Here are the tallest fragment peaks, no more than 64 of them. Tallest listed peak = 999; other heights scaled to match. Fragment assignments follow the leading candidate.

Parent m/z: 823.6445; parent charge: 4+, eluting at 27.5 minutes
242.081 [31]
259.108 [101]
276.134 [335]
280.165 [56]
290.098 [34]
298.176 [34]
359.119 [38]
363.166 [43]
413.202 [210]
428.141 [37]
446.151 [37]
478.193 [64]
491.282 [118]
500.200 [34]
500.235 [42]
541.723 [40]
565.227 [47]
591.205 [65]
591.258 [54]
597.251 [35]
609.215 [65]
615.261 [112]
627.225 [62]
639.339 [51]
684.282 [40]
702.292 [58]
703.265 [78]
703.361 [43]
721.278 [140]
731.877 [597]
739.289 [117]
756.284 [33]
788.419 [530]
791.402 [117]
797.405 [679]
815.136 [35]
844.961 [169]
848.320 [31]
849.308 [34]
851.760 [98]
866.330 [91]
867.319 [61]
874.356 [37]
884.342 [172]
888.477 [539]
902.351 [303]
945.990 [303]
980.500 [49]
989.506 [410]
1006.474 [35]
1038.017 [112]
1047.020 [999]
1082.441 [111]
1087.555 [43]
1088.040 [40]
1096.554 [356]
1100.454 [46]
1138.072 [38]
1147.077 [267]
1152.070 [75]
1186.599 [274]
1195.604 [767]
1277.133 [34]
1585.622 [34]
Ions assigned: {"491.28": "y4", "639.34": "y11^2", "703.36": "y12^2", "731.88": "y13^2", "788.42": "y14^2", "844.96": "y15^2", "888.48": "y16^2", "945.99": "y17^2", "989.51": "y18^2", "1047.02": "y19^2", "1096.55": "y20^2", "1147.08": "y21^2", "1195.60": "y22^2", "797.41": "y22^3", "1277.13": "y23^2", "851.76": "y23^3", "276.13": "b2", "363.17": "b3", "478.19": "b4", "565.23": "b5", "739.29": "b7", "902.35": "b8", "1100.45": "b10", "980.50": "y18-H2O^2", "1038.02": "y19-H2O^2", "1087.56": "y20-H2O^2", "1088.04": "y20-NH3^2", "1138.07": "y21-H2O^2", "1186.60": "y22-H2O^2", "259.11": "b2-NH3", "721.28": "b7-H2O", "884.34": "b8-H2O", "1082.44": "b10-H2O", "1585.62": "b15-H2O", "874.36": "a8", "280.17": "internal-PTV-H2O", "290.10": "internal-SDS", "298.18": "internal-PTV", "413.20": "internal-PTVD", "500.24": "internal-PTVDS", "615.26": "internal-PTVDSN(deam)"}
What it could be:
1. FQSDSSSYPTVDSN(deam)SLLGQSRLETAESKEK: 99%
Modifications: deamidation on N14
Molecular formula: C138H219N37O56
Monoisotopic mass: 3290.5426 Da
Cleavages seen: 18 of 29
Source protein: Serine/arginine repetitive matrix protein 2 (SRRM2, Q9UQ35)
Protein's organism: Homo sapiens
Residues the ladder does not order: F1-Q2, S20-E26, S27-K30

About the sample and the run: Sample: Homo sapiens. Sample conditions: strain: HEK293T; material: cells. The digestion used trypsin. Tandem mass spectra were obtained by HCD.